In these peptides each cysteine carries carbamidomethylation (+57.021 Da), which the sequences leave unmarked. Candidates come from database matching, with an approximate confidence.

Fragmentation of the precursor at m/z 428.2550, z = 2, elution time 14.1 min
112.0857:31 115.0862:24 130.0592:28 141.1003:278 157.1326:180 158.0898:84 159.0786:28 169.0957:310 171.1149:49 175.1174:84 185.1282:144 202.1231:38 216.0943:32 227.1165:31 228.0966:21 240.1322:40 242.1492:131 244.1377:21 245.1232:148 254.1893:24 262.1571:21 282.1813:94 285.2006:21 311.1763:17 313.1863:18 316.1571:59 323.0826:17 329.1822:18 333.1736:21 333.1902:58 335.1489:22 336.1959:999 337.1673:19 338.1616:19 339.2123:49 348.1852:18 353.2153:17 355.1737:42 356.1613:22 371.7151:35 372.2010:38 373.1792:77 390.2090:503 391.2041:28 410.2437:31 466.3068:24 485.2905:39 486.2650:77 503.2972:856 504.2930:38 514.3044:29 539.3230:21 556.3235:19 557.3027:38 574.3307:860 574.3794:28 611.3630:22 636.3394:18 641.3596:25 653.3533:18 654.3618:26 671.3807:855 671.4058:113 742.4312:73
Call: LAPALGASR 0.99
Mods: none
Calculated mass: 854.4974 Da
Precursor mass error: -2.3 ppm
Explained intensity: 83%
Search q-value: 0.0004
Annotated peaks:
112.09: imm R-NH3
157.13: a2
158.09: y1-NH3
169.10: internal AP
175.12: y1
185.13: b2
240.13: internal APA
242.15: internal ALG
244.14: y2-H2O
245.12: y2-NH3
254.19: a3
282.18: b3
313.19: internal ALGA
316.16: y3-NH3
329.18: internal LGAS
333.19: y3
336.20: y7(2+)
353.22: b4
371.72: y8(2+)
372.20: y4-H2O
373.18: y4-NH3
390.21: y4
466.31: b5
485.29: y5-H2O
486.27: y5-NH3
503.30: y5
556.32: y6-H2O
557.30: y6-NH3
574.33: y6
654.36: y7-NH3
671.38: y7
742.43: y8

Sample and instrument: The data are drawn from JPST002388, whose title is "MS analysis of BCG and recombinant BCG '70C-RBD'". Sample details: organism: Mycobacterium bovis BCG; medium: Sauton medium; extract: SDS-PAGE gel band, in-gel trypsin digest. Protease: trypsin. The data come from TripleTOF 5600.